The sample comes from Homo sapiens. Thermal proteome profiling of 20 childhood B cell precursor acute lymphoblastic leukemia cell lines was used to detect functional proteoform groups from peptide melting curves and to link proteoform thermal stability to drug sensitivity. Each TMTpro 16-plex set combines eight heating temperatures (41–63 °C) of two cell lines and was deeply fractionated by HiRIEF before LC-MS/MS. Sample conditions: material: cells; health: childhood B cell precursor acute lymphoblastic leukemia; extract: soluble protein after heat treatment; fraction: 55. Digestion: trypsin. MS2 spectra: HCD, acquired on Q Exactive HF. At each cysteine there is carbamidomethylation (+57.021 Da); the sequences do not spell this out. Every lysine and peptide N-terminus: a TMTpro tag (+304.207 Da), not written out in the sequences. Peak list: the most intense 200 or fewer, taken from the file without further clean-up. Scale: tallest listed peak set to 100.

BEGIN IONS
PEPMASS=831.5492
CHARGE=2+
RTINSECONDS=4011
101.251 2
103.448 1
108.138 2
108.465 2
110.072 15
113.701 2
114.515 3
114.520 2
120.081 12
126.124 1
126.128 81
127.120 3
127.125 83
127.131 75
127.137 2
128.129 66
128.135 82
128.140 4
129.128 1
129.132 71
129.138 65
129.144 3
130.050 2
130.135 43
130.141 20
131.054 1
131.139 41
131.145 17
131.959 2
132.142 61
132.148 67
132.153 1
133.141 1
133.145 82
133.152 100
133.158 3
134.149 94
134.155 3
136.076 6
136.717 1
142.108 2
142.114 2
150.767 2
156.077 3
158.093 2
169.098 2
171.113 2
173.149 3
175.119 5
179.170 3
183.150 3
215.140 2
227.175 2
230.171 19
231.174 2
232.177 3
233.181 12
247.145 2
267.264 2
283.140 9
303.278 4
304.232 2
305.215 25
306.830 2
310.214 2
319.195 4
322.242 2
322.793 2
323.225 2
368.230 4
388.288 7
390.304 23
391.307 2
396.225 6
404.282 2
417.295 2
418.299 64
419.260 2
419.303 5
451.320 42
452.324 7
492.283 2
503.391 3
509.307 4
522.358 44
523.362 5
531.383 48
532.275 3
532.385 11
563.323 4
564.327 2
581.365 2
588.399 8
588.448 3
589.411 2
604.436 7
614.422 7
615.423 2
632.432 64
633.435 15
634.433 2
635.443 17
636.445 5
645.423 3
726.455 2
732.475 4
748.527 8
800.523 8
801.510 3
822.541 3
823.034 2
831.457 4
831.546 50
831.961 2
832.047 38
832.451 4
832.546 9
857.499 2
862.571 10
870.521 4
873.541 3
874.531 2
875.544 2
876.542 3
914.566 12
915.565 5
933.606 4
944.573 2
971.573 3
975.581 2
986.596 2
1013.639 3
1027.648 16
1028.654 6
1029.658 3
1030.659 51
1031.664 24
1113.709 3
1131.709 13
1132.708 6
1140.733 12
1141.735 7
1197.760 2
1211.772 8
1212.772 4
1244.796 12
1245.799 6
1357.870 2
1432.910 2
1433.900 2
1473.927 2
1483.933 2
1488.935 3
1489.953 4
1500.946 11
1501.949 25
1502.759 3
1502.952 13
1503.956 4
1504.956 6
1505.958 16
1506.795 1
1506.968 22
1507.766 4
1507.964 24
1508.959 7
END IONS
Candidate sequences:
#1 LLTPANLLAK (99%)
Modified residues: only the fixed ones; Intensity explained: 82%; Backbone bonds with an ion: 9 of 9; Protein: RuvB-like 1 (RUVBL1, Q9Y265); Taxon: Homo sapiens; Precursor neutral mass: 1661.084 Da; Cleavage: one end was not made by the enzyme
Marked peaks:
126.124  reporter ion
126.128  reporter ion
127.120  reporter ion
127.125  reporter ion
127.131  reporter ion
127.137  reporter ion
128.129  reporter ion
128.135  reporter ion
128.140  reporter ion
129.128  reporter ion
129.132  reporter ion
129.138  reporter ion
129.144  reporter ion
130.135  reporter ion
130.141  reporter ion
131.139  reporter ion
131.145  reporter ion
132.142  reporter ion
132.148  reporter ion
132.153  reporter ion
133.141  reporter ion
133.145  reporter ion
133.152  reporter ion
133.158  reporter ion
134.149  reporter ion
134.155  reporter ion
169.098  int. PA
215.140  int. LT
227.175  int. LL
283.140  int. PAN
305.215  tag ion
390.304  a1+
391.307  a1+ isotope
396.225  int. PANL
418.299  b1+
419.303  b1+ isotope
451.320  y1+
452.324  y1+ isotope
503.391  a2+
509.307  int. PANLL
522.358  y2+
523.362  y2+ isotope
531.383  b2+
532.385  b2+ isotope
604.436  a3+
614.422  b3-H2O+
615.423  b3-H2O+ isotope
632.432  b3+
633.435  b3+ isotope
634.433  b3+ 2nd isotope
635.443  y3+
636.445  y3+ isotope
748.527  y4+
800.523  b5+
822.541  parent-H2O++
831.546  parent++
832.047  parent++ isotope
832.546  parent++ 2nd isotope
862.571  y5+
914.566  b6+
915.565  b6+ isotope
933.606  y6+
1013.639  y7-NH3+
1027.648  b7+
1028.654  b7+ isotope
1029.658  b7+ 2nd isotope
1030.659  y7+
1031.664  y7+ isotope
1131.709  y8+
1132.708  y8+ isotope
1140.733  b8+
1141.735  b8+ isotope
1211.772  b9+
1212.772  b9+ isotope
1244.796  y9+
1245.799  y9+ isotope